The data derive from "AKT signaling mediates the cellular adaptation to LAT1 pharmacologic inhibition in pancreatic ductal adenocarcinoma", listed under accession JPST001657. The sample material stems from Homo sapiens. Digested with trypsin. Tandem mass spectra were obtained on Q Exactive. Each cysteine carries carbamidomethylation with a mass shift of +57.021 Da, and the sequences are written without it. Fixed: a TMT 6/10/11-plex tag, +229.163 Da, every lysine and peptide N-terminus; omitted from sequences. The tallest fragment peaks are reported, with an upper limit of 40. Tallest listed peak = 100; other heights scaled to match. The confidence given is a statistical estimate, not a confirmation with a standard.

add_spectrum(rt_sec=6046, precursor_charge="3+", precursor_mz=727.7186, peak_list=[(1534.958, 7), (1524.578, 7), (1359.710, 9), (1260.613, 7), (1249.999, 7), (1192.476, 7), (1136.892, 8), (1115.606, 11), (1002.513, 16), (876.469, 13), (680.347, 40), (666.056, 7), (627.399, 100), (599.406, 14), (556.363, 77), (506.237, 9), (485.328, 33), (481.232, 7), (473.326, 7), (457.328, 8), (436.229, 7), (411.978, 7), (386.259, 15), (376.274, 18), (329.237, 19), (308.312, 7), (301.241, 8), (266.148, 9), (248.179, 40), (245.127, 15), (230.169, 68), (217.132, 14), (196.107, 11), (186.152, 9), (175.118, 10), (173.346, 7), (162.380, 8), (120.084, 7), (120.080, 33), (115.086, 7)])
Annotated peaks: Imm-F at 120.080; y1 at 175.118; internal-PF-CO at 217.132; intact tag at 230.169; internal-PF at 245.127; internal-APP at 266.148; a1 at 301.241; b1 at 329.237; b2 at 386.259; y4 at 436.229; a3 at 457.328; b3 at 485.328; internal-PFGGF at 506.237; b4 at 556.363; a5 at 599.406; b5 at 627.399; y6 at 680.347; y8 at 876.469; y10-H3PO4 at 1002.513; y13-H3PO4 at 1359.710
Match: VGVAAPPFLGS[Phospho]PVPFGGFR
Posterior probability: 99%
PTMs: phosphorylation on S11
Molecular formula: C99[13C]4H155N23[15N]O26P
Backbone bonds with an ion: 9 of 18
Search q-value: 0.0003
Organism: Homo sapiens
Observed mass: 2180.134 Da